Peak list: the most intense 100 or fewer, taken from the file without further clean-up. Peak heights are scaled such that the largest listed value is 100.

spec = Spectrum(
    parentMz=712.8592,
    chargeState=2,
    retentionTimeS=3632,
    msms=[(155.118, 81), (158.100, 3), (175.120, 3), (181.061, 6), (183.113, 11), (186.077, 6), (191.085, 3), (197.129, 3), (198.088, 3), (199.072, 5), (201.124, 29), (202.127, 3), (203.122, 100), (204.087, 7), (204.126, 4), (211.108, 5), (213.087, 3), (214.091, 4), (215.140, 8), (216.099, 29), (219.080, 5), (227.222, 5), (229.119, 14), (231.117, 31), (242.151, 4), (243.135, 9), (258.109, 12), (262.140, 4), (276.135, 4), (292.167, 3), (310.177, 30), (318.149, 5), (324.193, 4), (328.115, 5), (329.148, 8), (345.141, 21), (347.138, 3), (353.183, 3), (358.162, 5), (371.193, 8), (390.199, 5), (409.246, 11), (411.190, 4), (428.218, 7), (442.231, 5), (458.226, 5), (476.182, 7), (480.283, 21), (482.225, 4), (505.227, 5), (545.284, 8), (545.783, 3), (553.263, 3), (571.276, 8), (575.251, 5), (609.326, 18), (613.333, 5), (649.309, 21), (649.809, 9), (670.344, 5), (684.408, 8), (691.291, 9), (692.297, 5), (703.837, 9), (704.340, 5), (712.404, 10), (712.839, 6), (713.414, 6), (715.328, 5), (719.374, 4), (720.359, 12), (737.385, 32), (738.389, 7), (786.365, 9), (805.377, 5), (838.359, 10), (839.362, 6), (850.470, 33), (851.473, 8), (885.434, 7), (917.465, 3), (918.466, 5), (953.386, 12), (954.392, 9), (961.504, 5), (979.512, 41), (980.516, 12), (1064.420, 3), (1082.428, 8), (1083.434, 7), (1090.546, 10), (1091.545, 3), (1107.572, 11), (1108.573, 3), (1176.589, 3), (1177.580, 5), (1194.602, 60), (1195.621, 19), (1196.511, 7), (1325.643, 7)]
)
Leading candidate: VMSQEIQEAVYK (confidence 0.99)
Chemical formula: C62H101N15O21S
Calculated monoisotopic mass: 1423.7017 Da
Mass error: +1.5 ppm
Cleavages seen: 10 of 11
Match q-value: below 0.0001
Annotated peaks: 310.177 [y2 +YK], 409.246 [y3 +V], 480.283 [y4 +A], 609.326 [y5 +E], 737.385 [y6 +Q], 850.470 [y7 +I], 979.512 [y8 +E], 1107.572 [y9 +Q], 1194.602 [y10 +S], 1325.643 [y11 +M], 231.117 [b2 +VM], 318.149 [b3 +S], 575.251 [b5 +QE], 292.167 [y2-H2O], 719.374 [y6-H2O], 720.359 [y6-NH3], 961.504 [y8-H2O], 1090.546 [y9-NH3], 545.284 [y9-H2O 2+], 1176.589 [y10-H2O], 1177.580 [y10-NH3], 203.122 [a2], 191.085 [internal-MS-CO], 198.088 [internal-SQ-H2O], 215.140 [internal-EI-CO], 216.099 [internal-SQ], 219.080 [internal-MS], 242.151 [internal-IQ], 243.135 [internal-EI], 258.109 [internal-QE], 329.148 [internal-QEA], 345.141 [internal-SQE], 347.138 [internal-MSQ], 353.183 [internal-QEI-H2O], 371.193 [internal-QEI], 428.218 [internal-QEAV], 442.231 [internal-IQEA], 458.226 [internal-SQEI], 476.182 [internal-MSQE], 204.126 [a2 isotope], 545.783 [y9-H2O 2+ isotope], 738.389 [y6 isotope], 851.473 [y7 isotope], 980.516 [y8 isotope], 1091.545 [y9-NH3 isotope], 1108.573 [y9 isotope]

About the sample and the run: Organism: Danio rerio. Enzymatic digestion was performed using trypsin. MS/MS fragmentation: HCD.